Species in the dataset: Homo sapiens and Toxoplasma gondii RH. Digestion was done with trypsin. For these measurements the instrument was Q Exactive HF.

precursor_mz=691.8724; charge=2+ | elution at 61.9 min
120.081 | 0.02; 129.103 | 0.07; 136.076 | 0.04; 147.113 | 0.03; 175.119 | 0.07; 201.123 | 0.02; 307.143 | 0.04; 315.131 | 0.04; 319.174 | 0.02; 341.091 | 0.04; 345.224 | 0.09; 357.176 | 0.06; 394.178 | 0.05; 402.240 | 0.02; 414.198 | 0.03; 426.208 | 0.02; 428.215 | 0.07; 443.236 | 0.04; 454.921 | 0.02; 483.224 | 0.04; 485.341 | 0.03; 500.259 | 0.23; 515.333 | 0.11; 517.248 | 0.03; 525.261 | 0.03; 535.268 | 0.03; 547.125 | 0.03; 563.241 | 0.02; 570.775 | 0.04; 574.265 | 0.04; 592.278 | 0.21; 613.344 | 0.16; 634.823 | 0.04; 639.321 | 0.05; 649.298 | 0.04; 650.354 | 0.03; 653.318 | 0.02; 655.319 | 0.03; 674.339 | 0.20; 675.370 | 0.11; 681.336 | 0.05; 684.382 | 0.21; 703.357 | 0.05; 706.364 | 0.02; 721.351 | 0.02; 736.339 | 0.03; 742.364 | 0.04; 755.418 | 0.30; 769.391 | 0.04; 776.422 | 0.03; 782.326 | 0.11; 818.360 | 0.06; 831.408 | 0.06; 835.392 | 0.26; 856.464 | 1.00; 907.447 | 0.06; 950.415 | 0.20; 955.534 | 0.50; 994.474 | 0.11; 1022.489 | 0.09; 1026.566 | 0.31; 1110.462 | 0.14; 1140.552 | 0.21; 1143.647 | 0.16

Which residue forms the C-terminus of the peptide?
R, that is, arginine.

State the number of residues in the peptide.
Peptide length = 14 residues.

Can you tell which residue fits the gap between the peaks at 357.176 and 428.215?
The step is 71.039; alanine (A) has residue mass 71.037 and matches it.

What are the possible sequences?
1) LDQAVTAALGPNGR	secure

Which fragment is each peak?
175.119 y1 | 201.123 a2 | 315.131 internal DQA | 357.176 b3 | 414.198 internal DQAV | 426.208 y4-NH3 | 428.215 b4 | 443.236 y4 | 500.259 y5 | 613.344 y6 | 684.382 y7 | 755.418 y8 | 856.464 y9 | 955.534 y10 | 1026.566 y11